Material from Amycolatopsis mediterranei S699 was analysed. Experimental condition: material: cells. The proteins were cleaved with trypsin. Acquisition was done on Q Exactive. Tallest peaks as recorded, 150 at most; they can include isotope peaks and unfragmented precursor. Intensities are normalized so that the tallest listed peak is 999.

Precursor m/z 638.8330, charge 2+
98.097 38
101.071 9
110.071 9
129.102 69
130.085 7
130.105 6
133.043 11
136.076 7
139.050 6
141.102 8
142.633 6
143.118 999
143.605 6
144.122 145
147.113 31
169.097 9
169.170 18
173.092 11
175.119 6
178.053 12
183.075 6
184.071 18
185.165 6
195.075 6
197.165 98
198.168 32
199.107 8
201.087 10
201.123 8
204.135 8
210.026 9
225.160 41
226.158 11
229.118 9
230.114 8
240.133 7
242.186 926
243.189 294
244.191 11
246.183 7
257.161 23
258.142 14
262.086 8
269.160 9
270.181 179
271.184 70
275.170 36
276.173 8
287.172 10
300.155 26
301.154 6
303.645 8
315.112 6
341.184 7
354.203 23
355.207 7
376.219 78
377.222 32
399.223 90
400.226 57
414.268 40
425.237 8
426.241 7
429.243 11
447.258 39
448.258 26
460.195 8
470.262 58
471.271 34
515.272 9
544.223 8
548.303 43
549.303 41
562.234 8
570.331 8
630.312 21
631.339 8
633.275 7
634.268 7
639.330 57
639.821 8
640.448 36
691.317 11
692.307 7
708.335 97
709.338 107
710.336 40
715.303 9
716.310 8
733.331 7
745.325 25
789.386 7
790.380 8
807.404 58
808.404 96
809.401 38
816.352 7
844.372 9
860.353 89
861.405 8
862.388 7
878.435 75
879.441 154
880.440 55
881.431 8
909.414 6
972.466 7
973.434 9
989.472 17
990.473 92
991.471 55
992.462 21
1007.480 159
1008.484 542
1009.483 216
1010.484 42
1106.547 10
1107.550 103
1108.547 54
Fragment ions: 147.113 = y1 | 275.170 = y2 | 376.219 = y3 | 447.258 = y4 | 548.303 = y5 | 708.335 = y6 | 807.404 = y7 | 878.435 = y8 | 1007.480 = y9 | 1106.547 = y10 | 270.181 = b2 | 399.223 = b3 | 470.262 = b4 | 129.102 = y1-18 | 130.085 = y1-17 | 257.161 = y2-18 | 258.142 = y2-17 | 429.243 = y4-18 | 789.386 = y7-18 | 790.380 = y7-17 | 861.405 = y8-17 | 989.472 = y9-18 | 143.118 = a1 | 242.186 = a2 | 630.312 = parent-17^2+ | 173.092 = internal TA | 183.075 = internal EA-18 | 201.087 = internal EA | 201.123 = internal VE-28 | 229.118 = internal VE | 230.114 = internal TQ | 262.086 = internal C(cam)T | 300.155 = internal VEA | 101.071 = immonium Q | 133.043 = immonium C(cam) | 130.105 = y1-18 isotope | 144.122 = a1 isotope | 243.189 = a2 isotope | 244.191 = a2 2nd isotope | 271.184 = b2 isotope | 276.173 = y2 isotope | 377.222 = y3 isotope
Putative IDs:
* (cam)-LVEAVC(cam)TATQK [85%]
Modifications: carbamidomethylation on the N-terminus and carbamidomethylation on C6 | Theoretical neutral mass: 1275.6493 Da | Error: +1.7 ppm | Intensity explained: 58% | Bonds covered: 10 of 10 | Protein match: Secreted protein (RAM_03835, A0A9R0NRF1) | Precursor neutral mass: 1275.651 Da | Stretches of unproven order: none